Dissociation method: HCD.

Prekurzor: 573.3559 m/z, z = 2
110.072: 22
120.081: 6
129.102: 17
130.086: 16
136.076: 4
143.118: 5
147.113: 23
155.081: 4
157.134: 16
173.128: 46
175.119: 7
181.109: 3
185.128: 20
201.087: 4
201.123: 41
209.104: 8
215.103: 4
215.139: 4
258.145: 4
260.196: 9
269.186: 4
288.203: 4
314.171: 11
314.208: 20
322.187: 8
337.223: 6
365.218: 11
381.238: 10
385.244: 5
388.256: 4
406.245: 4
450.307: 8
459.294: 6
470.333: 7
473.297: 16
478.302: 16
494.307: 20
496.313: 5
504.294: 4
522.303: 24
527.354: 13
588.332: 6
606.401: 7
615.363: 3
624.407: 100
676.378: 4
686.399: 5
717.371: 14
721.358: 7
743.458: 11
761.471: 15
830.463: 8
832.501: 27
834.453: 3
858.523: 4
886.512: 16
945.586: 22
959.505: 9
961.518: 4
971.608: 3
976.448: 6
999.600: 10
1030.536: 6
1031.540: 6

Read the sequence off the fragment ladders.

Given a precursor m/z of 573.3559 and a charge of 2+, the neutral mass equals 1144.697 Da.

Series: y; read from: C-terminus; start: water plus a proton (19.018):
y1 147.113: +128.095 = K
y2 260.196: +113.083 = L/I
y4 470.333: +210.137 = a mass that would fit L/I + P
y5 527.354: +57.021 = G
y6 624.407: +97.053 = P
y7 761.471: +137.064 = H
y8 832.501: +71.030 = A
y9 945.586: +113.085 = L/I
Subtract the last y ion from the whole peptide (MH+): 200.12 = a mass that would fit L/I + S, or T + V

Starting from a proton (1.007), the b series reads from the N-terminus:
b2 201.123: +200.116 = a mass that would fit L/I + S, or T + V
b3 314.208: +113.085 = L/I
b4 385.244: +71.036 = A
b5 522.303: +137.059 = H
b7 676.378: +154.075 = a mass that would fit G + P
b9 886.512: +210.134 = a mass that would fit L/I + P
b10 999.600: +113.088 = L/I
Gap between the last b ion and the whole peptide (MH+, less water): 128.09 = K

Reading, N- to C-terminus: [200.116 Da]LAHPG[210.134 Da]LK (unresolved stretches are given as masses). L stands for leucine or isoleucine, which have the same mass.

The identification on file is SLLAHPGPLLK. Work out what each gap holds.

200.116: SL, 200.116 by calculation
210.134: PL, 210.137 by calculation
The peptide's calculated mass is 1144.697 Da.

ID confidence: 99%
Peak identities: 110.07 [immonium H], 129.10 [y1-H2O], 130.09 [y1-NH3], 147.11 [y1], 155.08 [internal-PG], 157.13 [internal-LA-CO], 173.13 [a2], 181.11 [internal-AH-CO], 185.13 [internal-LA], 201.12 [b2], 209.10 [internal-AH], 260.20 [y2], 314.21 [b3], 322.19 [internal-LAH], 365.22 [internal-PGPL], 381.24 [y7^2], 385.24 [b4], 470.33 [y4], 473.30 [y9^2], 478.30 [internal-PGPLL], 494.31 [a5], 504.29 [b5-H2O], 522.30 [b5], 527.35 [y5], 624.41 [y6], 676.38 [b7], 761.47 [y7], 832.50 [y8], 858.52 [a9], 886.51 [b9], 945.59 [y9], 971.61 [a10], 999.60 [b10]